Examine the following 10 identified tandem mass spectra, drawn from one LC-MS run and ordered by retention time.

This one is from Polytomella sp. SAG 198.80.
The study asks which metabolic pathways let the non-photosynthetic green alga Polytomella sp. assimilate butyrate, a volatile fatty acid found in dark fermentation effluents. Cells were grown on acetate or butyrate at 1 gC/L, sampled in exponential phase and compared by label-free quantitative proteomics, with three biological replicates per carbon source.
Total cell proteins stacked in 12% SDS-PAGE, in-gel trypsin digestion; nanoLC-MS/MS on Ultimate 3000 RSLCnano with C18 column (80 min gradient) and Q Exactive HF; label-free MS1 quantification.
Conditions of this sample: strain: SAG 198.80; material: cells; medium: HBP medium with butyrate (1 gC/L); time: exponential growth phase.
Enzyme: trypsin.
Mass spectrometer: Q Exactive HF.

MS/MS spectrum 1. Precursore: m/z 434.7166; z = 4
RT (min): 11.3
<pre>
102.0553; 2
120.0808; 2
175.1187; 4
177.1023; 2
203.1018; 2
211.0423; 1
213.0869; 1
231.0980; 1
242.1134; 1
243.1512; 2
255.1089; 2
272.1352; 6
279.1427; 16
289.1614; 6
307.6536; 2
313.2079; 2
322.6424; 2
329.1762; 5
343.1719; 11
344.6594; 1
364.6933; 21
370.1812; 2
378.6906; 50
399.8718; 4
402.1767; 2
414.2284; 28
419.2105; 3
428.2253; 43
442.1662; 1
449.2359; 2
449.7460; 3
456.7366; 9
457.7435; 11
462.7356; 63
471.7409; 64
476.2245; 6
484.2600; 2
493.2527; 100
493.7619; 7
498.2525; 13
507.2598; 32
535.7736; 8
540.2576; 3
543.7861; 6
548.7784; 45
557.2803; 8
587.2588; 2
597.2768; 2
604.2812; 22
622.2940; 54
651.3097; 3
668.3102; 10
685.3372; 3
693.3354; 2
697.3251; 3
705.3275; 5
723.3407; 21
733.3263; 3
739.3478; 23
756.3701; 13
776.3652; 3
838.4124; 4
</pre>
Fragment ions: y1+ (175.1187); y2+ (289.1614); y4+ (493.2527); y5+ (622.2940); y6+ (723.3407); b2+ (313.2079); b4+ (557.2803); b4++ (279.1427); b5++ (307.6536); b6+ (685.3372); b6++ (343.1719); b7+ (756.3701); b7++ (378.6906); b8++ (428.2253); b9++ (471.7409); b10++ (507.2598); y2-NH3+ (272.1352); y4-NH3+ (476.2245); y5-H2O+ (604.2812); y6-H2O+ (705.3275); y7-H2O+ (776.3652); b4-NH3+ (540.2576); b5-NH3+ (597.2768); b6-NH3+ (668.3102); b7-NH3+ (739.3478); b7-NH3++ (370.1812); b8-NH3+ (838.4124); b9-H2O++ (462.7356); b10-H2O++ (498.2525); b11-H2O++ (548.7784); internal-TE-CO (203.1018); internal-TE-H2O (213.0869); internal-TE (231.0980); imm. E (102.0553); imm. F (120.0808)
Best hit: RREDGAAVSATEGFNR
Confidence: 99%
Elemental formula: C70H114N26O26; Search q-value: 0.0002; From protein: Glucose-6-phosphate isomerase (PPAR00522_LOCUS15569, A0A7S0V6I9)

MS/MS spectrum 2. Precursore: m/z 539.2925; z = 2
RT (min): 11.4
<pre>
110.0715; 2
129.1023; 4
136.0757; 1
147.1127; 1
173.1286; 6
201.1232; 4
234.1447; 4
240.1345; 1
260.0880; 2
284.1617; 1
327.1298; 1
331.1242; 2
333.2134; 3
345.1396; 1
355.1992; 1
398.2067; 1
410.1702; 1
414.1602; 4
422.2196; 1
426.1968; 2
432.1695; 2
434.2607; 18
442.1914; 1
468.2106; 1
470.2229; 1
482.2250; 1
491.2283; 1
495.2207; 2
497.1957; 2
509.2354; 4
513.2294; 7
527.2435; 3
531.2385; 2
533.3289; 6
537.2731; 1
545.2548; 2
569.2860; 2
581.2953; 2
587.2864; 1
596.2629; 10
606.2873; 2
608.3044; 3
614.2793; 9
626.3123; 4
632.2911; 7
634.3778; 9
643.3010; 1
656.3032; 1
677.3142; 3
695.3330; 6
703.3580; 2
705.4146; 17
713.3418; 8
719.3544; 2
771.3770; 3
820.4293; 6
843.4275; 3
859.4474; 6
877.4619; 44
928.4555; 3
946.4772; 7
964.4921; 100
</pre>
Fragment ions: y1+ (147.1127); y2+ (234.1447); y3+ (333.2134); y4+ (434.2607); y5+ (533.3289); y6+ (634.3778); y7+ (705.4146); y9+ (877.4619); y10+ (964.4921); b2+ (201.1232); b6+ (545.2548); y1-H2O+ (129.1023); y9-H2O+ (859.4474); y10-H2O+ (946.4772); b3-H2O+ (240.1345); b5-H2O+ (426.1968); b6-H2O+ (527.2435); b7-H2O+ (626.3123); a2+ (173.1286); internal-SGD (260.0880); internal-SGDA (331.1242); internal-GDAT (345.1396)
Best hit: ISGDATVTVSK
Confidence: 99%
Elemental formula: C45H80N12O18; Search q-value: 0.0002; From protein: Uncharacterized protein (PPAR00522_LOCUS17673, A0A7S0VB51)

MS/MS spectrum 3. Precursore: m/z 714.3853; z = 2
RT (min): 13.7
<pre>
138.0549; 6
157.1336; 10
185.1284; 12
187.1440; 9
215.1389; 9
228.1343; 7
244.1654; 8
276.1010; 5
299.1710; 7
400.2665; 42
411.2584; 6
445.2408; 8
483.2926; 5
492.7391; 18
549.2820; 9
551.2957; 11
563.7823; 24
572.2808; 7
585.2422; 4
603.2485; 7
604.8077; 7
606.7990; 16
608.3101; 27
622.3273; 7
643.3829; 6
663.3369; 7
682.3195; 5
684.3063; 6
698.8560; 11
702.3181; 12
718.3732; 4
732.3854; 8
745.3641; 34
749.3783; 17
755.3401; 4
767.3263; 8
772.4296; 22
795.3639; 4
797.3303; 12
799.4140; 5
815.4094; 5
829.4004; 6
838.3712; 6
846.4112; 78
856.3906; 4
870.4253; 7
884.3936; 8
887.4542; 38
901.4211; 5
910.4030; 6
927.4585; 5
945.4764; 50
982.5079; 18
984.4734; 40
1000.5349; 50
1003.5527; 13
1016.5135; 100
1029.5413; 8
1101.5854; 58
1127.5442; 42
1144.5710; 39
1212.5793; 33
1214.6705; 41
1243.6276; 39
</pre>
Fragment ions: y2+ (244.1654); y4+ (445.2408); y5+ (608.3101); y6+ (745.3641); y7+ (846.4112); y8+ (945.4764); y9+ (1016.5135); y10+ (1144.5710); y11+ (1243.6276); y11++ (622.3273); b2+ (185.1284); b5+ (483.2926); y8-H2O+ (927.4585); y10-NH3+ (1127.5442); y10-H2O++ (563.7823); a2+ (157.1336); internal-VQ (228.1343); internal-VQA (299.1710)
Best hit: AIVQAVTHYSNPK
Confidence: 99%
Elemental formula: C64H102N18O19; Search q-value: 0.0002; From protein: pyridoxal 5'-phosphate synthase (glutamine hydrolyzing) (PPAR00522_LOCUS1067, A0A7S0UN04)
Likely interfering peptide: TLLTLDEKDPKR (2+), giving b2+ (215.1389); y3+ (400.2665); y6+ (772.4296); y7+ (887.4542); b9+ (1029.5413); y9+ (1101.5854); y10+ (1214.6705)

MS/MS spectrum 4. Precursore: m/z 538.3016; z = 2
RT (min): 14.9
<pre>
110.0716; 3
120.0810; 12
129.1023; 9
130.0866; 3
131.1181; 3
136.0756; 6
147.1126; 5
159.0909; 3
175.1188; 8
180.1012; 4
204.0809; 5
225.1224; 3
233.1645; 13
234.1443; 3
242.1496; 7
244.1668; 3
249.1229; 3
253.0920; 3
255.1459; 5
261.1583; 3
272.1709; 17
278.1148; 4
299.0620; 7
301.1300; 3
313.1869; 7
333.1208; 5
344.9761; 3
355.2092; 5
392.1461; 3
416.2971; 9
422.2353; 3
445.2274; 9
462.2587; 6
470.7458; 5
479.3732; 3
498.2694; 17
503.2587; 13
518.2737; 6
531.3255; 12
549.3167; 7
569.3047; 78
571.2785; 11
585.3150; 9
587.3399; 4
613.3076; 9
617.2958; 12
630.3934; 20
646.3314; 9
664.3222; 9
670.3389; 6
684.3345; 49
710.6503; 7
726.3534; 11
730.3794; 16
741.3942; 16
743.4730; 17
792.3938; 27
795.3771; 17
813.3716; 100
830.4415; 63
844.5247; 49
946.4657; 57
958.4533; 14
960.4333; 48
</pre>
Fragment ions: y1+ (175.1188); y3+ (416.2971); y4+ (531.3255); y5+ (630.3934); y6+ (743.4730); y7+ (844.5247); b3+ (333.1208); a2+ (204.0809)
Best hit: C(+57.02)ATLVDKLR
Confidence: 90%
Elemental formula: C45H82N14O14S; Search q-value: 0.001; From protein: 40S ribosomal protein S15 (PPAR00522_LOCUS2500, A0A7S0UPX5)

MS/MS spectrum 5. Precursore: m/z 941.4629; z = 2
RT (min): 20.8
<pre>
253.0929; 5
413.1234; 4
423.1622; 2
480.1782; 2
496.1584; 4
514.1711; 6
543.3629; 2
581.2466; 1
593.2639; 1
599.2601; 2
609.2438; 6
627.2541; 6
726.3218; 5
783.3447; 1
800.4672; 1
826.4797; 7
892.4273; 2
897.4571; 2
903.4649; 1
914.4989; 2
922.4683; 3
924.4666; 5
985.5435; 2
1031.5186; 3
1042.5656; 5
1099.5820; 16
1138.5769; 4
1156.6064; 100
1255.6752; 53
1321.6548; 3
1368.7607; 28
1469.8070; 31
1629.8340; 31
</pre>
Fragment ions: y5+ (543.3629); y7+ (800.4672); y8+ (914.4989); y9+ (985.5435); y10+ (1042.5656); y11+ (1099.5820); y12+ (1156.6064); y13+ (1255.6752); y14+ (1368.7607); y15+ (1469.8070); y16+ (1629.8340); b2+ (253.0929); b3+ (413.1234); b4+ (514.1711); b5+ (627.2541); b6+ (726.3218); b7+ (783.3447); b4-H2O+ (496.1584); b5-H2O+ (609.2438); a5+ (599.2601)
Best hit: DHC(+57.02)TLVGGGANQEAILAR
Confidence: 99%
Elemental formula: C77H128N26O27S; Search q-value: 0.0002; From protein: Uncharacterized protein (PPAR00522_LOCUS17685, A0A7S0VJG3)

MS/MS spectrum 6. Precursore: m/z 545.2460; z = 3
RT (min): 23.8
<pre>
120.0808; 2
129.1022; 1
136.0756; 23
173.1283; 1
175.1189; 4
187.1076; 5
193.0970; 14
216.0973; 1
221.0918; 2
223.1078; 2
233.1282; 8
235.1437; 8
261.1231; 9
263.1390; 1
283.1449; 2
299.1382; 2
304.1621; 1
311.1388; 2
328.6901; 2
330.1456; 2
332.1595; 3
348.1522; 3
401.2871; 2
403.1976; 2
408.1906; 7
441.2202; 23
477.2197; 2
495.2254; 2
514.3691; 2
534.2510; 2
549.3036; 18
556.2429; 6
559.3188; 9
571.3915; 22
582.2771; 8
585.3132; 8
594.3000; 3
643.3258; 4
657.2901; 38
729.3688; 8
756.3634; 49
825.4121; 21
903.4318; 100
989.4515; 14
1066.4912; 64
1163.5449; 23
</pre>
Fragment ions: y1+ (175.1189); y2+ (304.1621); y3+ (441.2202); y4+ (556.2429); y5+ (657.2901); y6+ (756.3634); y7+ (903.4318); y8+ (1066.4912); y9+ (1163.5449); y9++ (582.2771); b2+ (221.0918); a2+ (193.0970); internal-PY-CO (233.1282); internal-PY (261.1231); internal-YF-CO (283.1449); internal-YF (311.1388); internal-YSP-H2O (330.1456); internal-YSP (348.1522); internal-PYF (408.1906); internal-SPYF (495.2254); imm. F (120.0808); imm. Y (136.0756)
Best hit: GYYSPYFVTDHER
Confidence: 99%
Elemental formula: C76H100N18O23; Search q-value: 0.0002; From protein: Uncharacterized protein (PPAR00522_LOCUS17685, A0A7S0VJG3)
Likely interfering peptide: SLAHGQAGENVGLLIR (3+), giving y3+ (401.2871); y4+ (514.3691); y5+ (571.3915); b6+ (594.3000)

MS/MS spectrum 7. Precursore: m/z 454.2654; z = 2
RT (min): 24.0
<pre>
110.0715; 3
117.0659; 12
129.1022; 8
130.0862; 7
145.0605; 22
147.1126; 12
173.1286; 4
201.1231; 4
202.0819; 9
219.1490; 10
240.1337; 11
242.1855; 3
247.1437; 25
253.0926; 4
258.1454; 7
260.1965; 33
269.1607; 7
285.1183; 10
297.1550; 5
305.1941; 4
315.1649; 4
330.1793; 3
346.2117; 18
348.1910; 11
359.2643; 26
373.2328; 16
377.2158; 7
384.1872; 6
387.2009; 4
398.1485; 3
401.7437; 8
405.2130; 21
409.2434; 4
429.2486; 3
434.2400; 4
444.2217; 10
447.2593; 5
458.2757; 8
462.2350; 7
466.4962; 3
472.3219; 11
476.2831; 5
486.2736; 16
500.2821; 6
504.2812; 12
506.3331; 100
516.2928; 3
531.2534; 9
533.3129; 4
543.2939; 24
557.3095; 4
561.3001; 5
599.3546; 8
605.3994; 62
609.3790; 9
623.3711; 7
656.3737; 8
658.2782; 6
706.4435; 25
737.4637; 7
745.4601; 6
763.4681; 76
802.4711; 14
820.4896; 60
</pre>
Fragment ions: y1+ (147.1126); y2+ (260.1965); y3+ (359.2643); y4+ (506.3331); y5+ (605.3994); y6+ (706.4435); y7+ (763.4681); y8+ (820.4896); b2+ (145.0605); b3+ (202.0819); y1-H2O+ (129.1022); y1-NH3+ (130.0862); y2-H2O+ (242.1855); y7-H2O+ (745.4601); y7-H2O++ (373.2328); y8-H2O++ (401.7437); b4-H2O+ (285.1183); b5-H2O+ (384.1872); b6-H2O+ (531.2534); a2+ (117.0659); internal-TV-CO (173.1286); internal-TV (201.1231); internal-VF-CO (219.1490); internal-GTV-H2O (240.1337); internal-VF (247.1437); internal-GTV (258.1454); internal-GGTV (315.1649); internal-TVF-H2O (330.1793); internal-VFV (346.2117); internal-TVF (348.1910); internal-GTVF (405.2130); internal-TVFV (447.2593)
Best hit: SGGTVFVLK
Confidence: 99%
Elemental formula: C42H70N10O12; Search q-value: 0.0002; From protein: Alpha-glucan water dikinase-like N-terminal Ig-like domain-containing protein (PPAR00522_LOCUS14156, A0A7S0V7M8)

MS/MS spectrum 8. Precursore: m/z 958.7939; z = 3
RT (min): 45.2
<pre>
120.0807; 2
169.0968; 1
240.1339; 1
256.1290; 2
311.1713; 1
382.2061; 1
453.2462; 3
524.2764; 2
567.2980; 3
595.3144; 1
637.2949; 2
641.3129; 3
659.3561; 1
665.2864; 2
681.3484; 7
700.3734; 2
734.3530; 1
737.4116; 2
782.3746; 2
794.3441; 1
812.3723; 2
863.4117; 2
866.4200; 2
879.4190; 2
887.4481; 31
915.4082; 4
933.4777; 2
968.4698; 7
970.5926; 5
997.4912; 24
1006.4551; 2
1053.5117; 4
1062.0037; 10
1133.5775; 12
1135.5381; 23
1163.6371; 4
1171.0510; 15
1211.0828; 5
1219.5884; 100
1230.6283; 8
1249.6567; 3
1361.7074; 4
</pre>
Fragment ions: y8+ (933.4777); y10+ (1133.5775); y10++ (567.2980); y12+ (1361.7074); y12++ (681.3484); y14++ (782.3746); y16++ (887.4481); y18++ (997.4912); y19++ (1062.0037); y20++ (1135.5381); y21++ (1171.0510); y22++ (1219.5884); y11-H2O+ (1230.6283); y19-NH3++ (1053.5117); y22-NH3++ (1211.0828); b3-H2O+ (256.1290); b7-H2O+ (734.3530); internal-PA (169.0968); internal-PLSDID (641.3129); internal-PAFEGY (665.2864); imm. F (120.0807)
Best hit: TATYPAFEGYPLSDIDTVTEGEVSRR
Confidence: 90%
Elemental formula: C126H192N32O45; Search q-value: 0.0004; From protein: Uncharacterized protein (PPAR00522_LOCUS15349, A0A7S0VA47)

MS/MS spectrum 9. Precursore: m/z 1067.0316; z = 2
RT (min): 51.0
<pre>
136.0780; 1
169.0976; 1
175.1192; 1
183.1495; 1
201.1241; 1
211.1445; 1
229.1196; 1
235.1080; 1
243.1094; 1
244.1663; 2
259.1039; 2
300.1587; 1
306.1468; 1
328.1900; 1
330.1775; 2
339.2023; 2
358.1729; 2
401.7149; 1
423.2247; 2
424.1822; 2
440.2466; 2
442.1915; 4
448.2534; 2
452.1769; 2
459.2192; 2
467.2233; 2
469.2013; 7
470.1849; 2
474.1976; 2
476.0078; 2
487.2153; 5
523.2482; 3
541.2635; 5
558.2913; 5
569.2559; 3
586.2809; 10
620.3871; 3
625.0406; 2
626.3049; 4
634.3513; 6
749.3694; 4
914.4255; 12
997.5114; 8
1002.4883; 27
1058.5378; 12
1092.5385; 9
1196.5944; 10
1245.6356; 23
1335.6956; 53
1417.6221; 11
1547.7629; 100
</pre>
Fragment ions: y2+ (244.1663); y4+ (448.2534); y6+ (634.3513); y7+ (749.3694); y9+ (997.5114); y12+ (1335.6956); y14+ (1547.7629); b2+ (229.1196); b5+ (487.2153); b6+ (586.2809); b5-H2O+ (469.2013); b5-NH3+ (470.1849); b6-NH3+ (569.2559); a2+ (201.1241); a5+ (459.2192); a6+ (558.2913); internal-PL-CO (183.1495); internal-PL (211.1445); internal-GSN (259.1039); internal-PLQ (339.2023); internal-GSNV (358.1729); internal-PDPL (423.2247); internal-PLQT (440.2466)
Best hit: VEGSNVPDPLQTFDSVGFPK
Confidence: 90%
Elemental formula: C96H145N23O32; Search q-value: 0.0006; From protein: RNA helicase (PPAR00522_LOCUS8497, A0A7S0YC64)

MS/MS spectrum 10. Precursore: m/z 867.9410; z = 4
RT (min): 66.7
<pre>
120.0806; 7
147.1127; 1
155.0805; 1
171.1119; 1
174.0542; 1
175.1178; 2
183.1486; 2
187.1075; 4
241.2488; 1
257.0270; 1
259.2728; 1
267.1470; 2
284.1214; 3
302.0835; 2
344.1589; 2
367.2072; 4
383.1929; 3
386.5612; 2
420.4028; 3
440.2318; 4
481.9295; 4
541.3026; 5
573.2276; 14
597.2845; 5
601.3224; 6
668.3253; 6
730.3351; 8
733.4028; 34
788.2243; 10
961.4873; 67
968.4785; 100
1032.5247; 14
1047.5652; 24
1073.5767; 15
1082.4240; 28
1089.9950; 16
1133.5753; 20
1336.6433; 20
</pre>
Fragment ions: y1+ (175.1178); y3+ (440.2318); y6+ (733.4028); y6++ (367.2072); y8+ (961.4873); y9+ (1032.5247); y10+ (1133.5753); y12++ (668.3253); y18++ (968.4785); y20++ (1073.5767); b6+ (597.2845); a2+ (187.1075); internal-PG (155.0805); internal-AV (171.1119); internal-PDA (284.1214); imm. F (120.0806)
Best hit: DVPDAVVDAFFFPIPGVSLFSDTAPMPPVHQR
Confidence: 90%
Elemental formula: C162H238N38O45S; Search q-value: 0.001; From protein: 3-hydroxyisobutyryl-CoA hydrolase (PPAR00522_LOCUS14719, A0A7S0YNW8)